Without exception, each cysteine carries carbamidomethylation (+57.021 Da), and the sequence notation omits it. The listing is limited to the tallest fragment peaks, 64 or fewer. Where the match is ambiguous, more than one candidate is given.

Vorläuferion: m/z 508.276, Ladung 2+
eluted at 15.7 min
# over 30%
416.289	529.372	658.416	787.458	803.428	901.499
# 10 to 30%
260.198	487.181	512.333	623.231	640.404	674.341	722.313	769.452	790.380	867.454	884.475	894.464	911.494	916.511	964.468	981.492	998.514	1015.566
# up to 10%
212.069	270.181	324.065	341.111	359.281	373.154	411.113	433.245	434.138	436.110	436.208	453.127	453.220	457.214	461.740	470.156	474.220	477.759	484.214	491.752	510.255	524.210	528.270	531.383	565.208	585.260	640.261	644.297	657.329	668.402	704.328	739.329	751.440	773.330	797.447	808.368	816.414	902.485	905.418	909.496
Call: NNEEIGVLK
Probability correct: 99%
Calculated monoisotopic mass: 1014.5346 Da
Matched intensity: 51%
Order not fixed by the main ion series: G6-V7, L8-K9
Annotated peaks:
y7	787.458
y6	658.416
y5	529.372
y4	416.289
y8	901.499
y6-H2O	640.404
y7-H2O	769.452
y8-NH3	884.475
y2	260.198
b4	487.181
b4-NH3	470.156
b7-NH3	739.329
b3-NH3	341.111
b6-NH3	640.261
b2-NH3	212.069
IGV internal	270.181

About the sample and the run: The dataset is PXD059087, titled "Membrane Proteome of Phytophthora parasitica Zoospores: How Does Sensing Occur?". Species of origin: Phytophthora nicotianae. Conditions of this sample: material: zoospore flagella membrane fraction; time: zoospore stage; medium: V8 liquid medium, then 2% water agar for 7 days, zoospores released in water; extract: membrane-enriched (Mem-PER), SDS-PAGE gel band in-gel tryptic digest. The proteins were cleaved with trypsin. Measurements were performed with timsTOF Pro as the instrument.